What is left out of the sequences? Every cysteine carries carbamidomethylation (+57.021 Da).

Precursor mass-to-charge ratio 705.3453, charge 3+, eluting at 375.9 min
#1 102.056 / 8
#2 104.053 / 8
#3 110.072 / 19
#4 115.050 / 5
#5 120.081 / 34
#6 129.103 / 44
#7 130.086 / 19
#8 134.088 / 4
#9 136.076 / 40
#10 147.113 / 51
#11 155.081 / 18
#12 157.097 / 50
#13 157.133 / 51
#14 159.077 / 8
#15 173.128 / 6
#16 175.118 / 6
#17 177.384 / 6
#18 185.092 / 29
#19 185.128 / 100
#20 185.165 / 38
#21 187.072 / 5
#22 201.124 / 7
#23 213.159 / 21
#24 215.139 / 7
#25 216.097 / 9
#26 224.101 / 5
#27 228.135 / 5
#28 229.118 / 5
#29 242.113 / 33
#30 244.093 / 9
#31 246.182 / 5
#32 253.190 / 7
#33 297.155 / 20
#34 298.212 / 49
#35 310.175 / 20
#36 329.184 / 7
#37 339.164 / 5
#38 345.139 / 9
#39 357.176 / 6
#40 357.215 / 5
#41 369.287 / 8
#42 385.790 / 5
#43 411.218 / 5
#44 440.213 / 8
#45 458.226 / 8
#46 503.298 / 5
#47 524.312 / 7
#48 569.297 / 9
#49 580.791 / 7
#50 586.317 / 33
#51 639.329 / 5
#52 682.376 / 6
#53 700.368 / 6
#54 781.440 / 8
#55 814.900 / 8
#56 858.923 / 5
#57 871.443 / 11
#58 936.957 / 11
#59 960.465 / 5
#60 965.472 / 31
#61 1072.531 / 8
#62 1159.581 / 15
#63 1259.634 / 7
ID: SPGMIFRPMESELDLTYK
Confidence: very high
PTMs: none | Elemental formula: C94H148N22O29S2 | Calculated mass: 2113.0224 Da | Explained intensity: 42% | Backbone bonds with an ion: 9 of 17 | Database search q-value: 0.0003 | From protein: Glucose-6-phosphate 1-dehydrogenase (TRIADDRAFT_24087, B3RUQ3) | Neutral mass: 2113.014 Da
Labelled peaks: [(147.113, "y1"), (310.175, "y2"), (411.218, "y3"), (524.312, "y4"), (639.329, "y5"), (814.900, "y13(2+)"), (871.443, "y14(2+)"), (936.957, "y15(2+)"), (965.472, "y16(2+)"), (185.092, "b2"), (242.113, "b3"), (129.103, "y1-18"), (130.086, "y1-17"), (224.101, "b3-18"), (157.097, "a2"), (102.056, "E immonium"), (104.053, "M immonium"), (120.081, "F immonium"), (136.076, "Y immonium")]

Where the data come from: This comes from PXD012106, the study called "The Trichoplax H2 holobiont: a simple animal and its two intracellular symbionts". The sample is from Trichoplax sp. H2. Sample details: material: whole animals. Cleavage enzyme: trypsin. Instrument and fragmentation method: Q Exactive, HCD.